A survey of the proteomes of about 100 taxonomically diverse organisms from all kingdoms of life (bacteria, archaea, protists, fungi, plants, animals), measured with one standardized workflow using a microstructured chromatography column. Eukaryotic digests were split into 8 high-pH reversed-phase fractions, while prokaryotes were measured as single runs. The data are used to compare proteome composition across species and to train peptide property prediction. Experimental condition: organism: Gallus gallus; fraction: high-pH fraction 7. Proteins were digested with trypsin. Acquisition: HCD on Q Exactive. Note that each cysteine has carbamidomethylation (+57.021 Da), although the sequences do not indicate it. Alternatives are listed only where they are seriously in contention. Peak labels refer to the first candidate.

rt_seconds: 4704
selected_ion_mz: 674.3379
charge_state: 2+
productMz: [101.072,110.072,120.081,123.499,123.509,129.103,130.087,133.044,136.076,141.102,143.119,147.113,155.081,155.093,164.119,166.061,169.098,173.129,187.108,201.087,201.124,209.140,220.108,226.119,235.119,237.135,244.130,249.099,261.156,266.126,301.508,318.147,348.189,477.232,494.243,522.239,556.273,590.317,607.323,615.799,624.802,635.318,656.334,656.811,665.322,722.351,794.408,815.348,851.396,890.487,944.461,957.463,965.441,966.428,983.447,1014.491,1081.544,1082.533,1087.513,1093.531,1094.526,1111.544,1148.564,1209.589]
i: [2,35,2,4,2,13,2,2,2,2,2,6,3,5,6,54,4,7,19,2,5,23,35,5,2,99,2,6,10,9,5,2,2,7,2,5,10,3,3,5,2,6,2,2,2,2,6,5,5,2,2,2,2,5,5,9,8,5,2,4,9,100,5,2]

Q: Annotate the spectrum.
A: 110.072 immonium H, 120.081 immonium F, 129.103 y1-H2O, 130.087 y1-NH3, 136.076 immonium Y, 147.113 y1, 155.081 internal PG, 173.129 internal LS-CO, 201.124 internal LS, 209.140 a2, 235.119 internal HP, 237.135 b2, 244.130 y2-NH3, 261.156 y2, 318.147 internal PGY, 477.232 y4, 522.239 internal PGYGF, 556.273 y10++, 590.317 y5, 615.799 y11-H2O++, 624.802 y11++, 635.318 internal PGYGFL, 794.408 y7, 957.463 y8, 1014.491 y9, 1087.513 b10, 1093.531 y10-H2O, 1094.526 y10-NH3, 1111.544 y10

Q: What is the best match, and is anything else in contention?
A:
1. VHPGYGFLSENK (confidence 99%)